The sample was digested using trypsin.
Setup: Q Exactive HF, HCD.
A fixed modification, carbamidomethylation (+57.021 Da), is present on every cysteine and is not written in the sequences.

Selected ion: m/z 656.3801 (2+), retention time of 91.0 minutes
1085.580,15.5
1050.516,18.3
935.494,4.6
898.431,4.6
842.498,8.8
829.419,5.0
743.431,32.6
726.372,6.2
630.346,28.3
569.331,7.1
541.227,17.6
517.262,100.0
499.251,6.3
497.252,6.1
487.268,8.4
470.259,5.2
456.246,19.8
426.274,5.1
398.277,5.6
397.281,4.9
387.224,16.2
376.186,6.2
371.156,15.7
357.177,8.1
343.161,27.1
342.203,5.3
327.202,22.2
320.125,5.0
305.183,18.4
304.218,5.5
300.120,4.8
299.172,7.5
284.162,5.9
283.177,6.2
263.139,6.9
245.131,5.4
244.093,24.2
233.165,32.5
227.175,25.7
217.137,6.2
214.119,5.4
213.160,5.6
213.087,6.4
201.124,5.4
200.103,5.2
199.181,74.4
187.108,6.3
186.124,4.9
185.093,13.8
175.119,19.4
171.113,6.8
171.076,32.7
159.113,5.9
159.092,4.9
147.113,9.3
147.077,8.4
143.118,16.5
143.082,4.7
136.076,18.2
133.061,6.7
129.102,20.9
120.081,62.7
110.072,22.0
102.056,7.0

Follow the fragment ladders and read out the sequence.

Neutral mass 1310.746 Da (precursor m/z 656.3801, 2+).

y ions, from the C-terminus, starting at water plus a proton (19.018):
y1 147.113: +128.095 = K
y3 305.183: +158.070 = a mass that would fit A + S, or G + T
y5 517.262: +212.079 = a mass that would fit D + P
y6 630.346: +113.084 = L/I
y7 743.431: +113.085 = L/I
y8 842.498: +99.067 = V
y10 1085.580: +243.082 = a mass that would fit D + Q, or E + N, or G + W
Intact peptide (MH+) less the final y ion: 226.17 = maybe L/I + L/I

b ions in order from the N-terminus, measured from a proton (1.007):
b2 227.175: +226.168 = maybe L/I + L/I
b3 342.203: +115.028 = D
b4 470.259: +128.056 = Q
b5 569.331: +99.072 = V

Combined: <226.168>DQVLL<212.079><158.070>K. These steps give only the mass of each gap. L stands for leucine or isoleucine, which have the same mass.

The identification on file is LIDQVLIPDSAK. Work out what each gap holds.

LI weighs 226.168, for the gap of 226.168.
PD weighs 212.080, for the gap of 212.079.
SA weighs 158.069, for the gap of 158.070.
Its calculated mass is 1310.745 Da, and the precursor gives 1310.746.

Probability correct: 99%
Ions assigned: 129.10 -> y1-H2O, 147.11 -> y1, 199.18 -> a2, 201.12 -> y2-NH3, 227.18 -> b2, 300.12 -> int(PDS), 305.18 -> y3, 342.20 -> b3, 343.16 -> int(DQV), 357.18 -> int(IDQ), 371.16 -> int(PDSA), 456.25 -> int(IDQV), 470.26 -> b4, 499.25 -> y5-H2O, 517.26 -> y5, 569.33 -> b5, 630.35 -> y6, 743.43 -> y7, 842.50 -> y8, 1085.58 -> y10